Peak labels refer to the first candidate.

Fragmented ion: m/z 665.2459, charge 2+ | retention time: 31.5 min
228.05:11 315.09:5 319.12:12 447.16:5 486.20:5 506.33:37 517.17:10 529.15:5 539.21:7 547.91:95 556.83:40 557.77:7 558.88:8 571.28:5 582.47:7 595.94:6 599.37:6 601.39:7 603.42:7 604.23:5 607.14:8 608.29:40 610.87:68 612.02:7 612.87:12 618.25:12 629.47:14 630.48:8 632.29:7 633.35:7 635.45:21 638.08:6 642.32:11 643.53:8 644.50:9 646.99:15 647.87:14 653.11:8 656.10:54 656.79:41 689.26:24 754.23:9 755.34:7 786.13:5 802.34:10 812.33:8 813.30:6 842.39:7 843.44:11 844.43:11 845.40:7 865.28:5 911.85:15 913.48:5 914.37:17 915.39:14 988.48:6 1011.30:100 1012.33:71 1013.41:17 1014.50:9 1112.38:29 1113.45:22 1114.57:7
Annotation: 319.12 [b3], 447.16 [y4], 506.33 [y8^2+], 547.91 [y9-H2O^2+], 556.83 [y9^2+], 607.14 [y5], 612.87 [b10^2+], 656.10 [precursor-H2O^2+], 754.23 [y6], 865.28 [b7-H2O], 914.37 [y7], 1011.30 [y8], 1012.33 [y8 isotope], 1112.38 [y9], 1113.45 [y9 isotope]
Proposed peptide: GC(cam)TPC(cam)FC(cam)FGHS
Confidence: 99%
Error: +2.7 ppm
Bond coverage: 7 of 10
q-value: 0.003
Species: Homo sapiens
Precursor neutral mass: 1328.477 Da
Peptide ends: one end was not made by the enzyme
Residues whose order the peaks leave open: G1-C2, F8-H10

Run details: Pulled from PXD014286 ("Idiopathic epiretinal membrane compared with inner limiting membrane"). This sample is of Homo sapiens origin. Conditions of this sample: material: epiretinal membrane; clinical group: idiopathic epiretinal membrane. Proteins were proteolysed with trypsin. MS instrument: Orbitrap Fusion | fragmentation: CID. Fragment m/z values are accurate only to about 0.5.